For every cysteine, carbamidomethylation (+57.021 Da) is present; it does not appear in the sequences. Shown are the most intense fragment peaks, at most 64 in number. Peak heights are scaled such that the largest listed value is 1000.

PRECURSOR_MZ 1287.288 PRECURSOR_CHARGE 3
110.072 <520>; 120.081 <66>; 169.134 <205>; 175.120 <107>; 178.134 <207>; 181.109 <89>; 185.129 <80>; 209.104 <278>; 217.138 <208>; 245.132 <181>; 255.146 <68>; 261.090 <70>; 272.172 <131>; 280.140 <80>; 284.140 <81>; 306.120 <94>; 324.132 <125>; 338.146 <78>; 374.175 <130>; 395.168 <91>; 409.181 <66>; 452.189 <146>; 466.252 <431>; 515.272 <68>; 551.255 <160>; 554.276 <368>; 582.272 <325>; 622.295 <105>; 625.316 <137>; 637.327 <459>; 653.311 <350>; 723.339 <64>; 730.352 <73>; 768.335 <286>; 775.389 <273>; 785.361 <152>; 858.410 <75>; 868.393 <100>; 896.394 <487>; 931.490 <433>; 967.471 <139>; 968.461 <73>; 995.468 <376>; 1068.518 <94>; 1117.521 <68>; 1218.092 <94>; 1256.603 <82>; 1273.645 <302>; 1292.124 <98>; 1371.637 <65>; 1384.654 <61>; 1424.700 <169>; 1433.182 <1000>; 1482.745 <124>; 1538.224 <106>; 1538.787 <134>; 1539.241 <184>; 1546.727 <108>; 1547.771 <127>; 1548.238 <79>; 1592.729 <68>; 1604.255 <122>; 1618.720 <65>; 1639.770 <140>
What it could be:
  LMEAHADQVPWFGLEQEYTLLDINDRPYGWPR (confident)
Chemical formula: C177H255N45O51S; Matched intensity: 80%; Cleavages seen: 16 of 31; Taxon: Neurospora crassa; Observed mass: 3858.842 Da; Residues whose order the peaks leave open: L1-M2, A4-H5, W11-F12, G13-E15, Q16-D22, I23-D25, P27-Y28, G29-W30
Peak labels:
mz,ion
1433.182,y23++
110.072,Imm-H
896.394,b8
637.327,y10++
931.490,y7
466.252,y7++
995.468,b9
554.276,a5
653.311,b6
582.272,b5
1273.645,y10
768.335,b7
209.104,internal AH
775.389,y6
217.138,a2
245.132,b2
1424.700,y23-NH3++
452.189,internal HADQ
1639.770,y27++
967.471,a9
625.316,a6
272.172,y2
374.175,b3
324.132,internal HAD
1482.745,y24++
1604.255,y26++
175.120,y1
868.393,a8
1218.092,y20++
1068.518,y17++
395.168,internal AHAD
181.109,internal AH-CO
1256.603,y10-NH3
284.140,internal PW
280.140,internal AHA
338.146,internal EAH
730.352,internal PWFGLE
261.090,internal ME
255.146,y2-NH3
515.272,y4
409.181,internal EAHA
120.081,Imm-F
1371.637,y11-NH3
1384.654,y22++

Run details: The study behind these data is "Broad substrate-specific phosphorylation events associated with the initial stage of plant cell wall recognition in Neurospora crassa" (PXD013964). The sample was obtained from Neurospora crassa. Experimental condition: strain: FGSC 2489; genotype: wild type; medium: Vogel's salts, pre-grown on 2% sucrose; treatment: cellobiose; dose: 0.5%; time: 2 minute. Peptides were generated by digestion with trypsin. Tandem mass spectra were obtained on Q Exactive.